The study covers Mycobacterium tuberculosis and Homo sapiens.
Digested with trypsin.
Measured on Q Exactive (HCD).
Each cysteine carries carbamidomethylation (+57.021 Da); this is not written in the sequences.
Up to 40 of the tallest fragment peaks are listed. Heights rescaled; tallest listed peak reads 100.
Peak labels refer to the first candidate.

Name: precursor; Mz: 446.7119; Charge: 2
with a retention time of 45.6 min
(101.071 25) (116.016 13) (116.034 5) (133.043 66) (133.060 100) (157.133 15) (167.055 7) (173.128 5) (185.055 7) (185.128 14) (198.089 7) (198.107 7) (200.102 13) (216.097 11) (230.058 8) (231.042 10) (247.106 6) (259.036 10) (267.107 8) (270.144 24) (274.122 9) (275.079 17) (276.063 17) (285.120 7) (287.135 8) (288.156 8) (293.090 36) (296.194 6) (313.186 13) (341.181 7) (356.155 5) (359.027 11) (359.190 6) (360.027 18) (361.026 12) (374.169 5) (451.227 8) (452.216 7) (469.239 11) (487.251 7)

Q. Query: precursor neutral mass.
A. 891.409 Da, found by subtracting 1.00728 from the m/z and multiplying the difference by 2.

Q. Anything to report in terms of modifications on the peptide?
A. None to report.

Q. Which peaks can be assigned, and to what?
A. 133.060: y(1), 293.090: y(2), 185.128: b(2), 313.186: b(3), 487.251: b(5), 116.034: y(1)-17, 275.079: y(2)-18, 276.063: y(2)-17, 469.239: b(5)-18, 157.133: a(2), 270.144: SSL-18 internal, 287.135: AQS internal, 288.156: SSL internal, 101.071: imm(Q), 133.043: imm(C(cam))

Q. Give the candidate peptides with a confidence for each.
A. IAQSSLCN (high)

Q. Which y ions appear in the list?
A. y1 and y2.

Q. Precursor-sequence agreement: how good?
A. The calculated value is m/z 446.7133, and the resulting error is -3.1 ppm.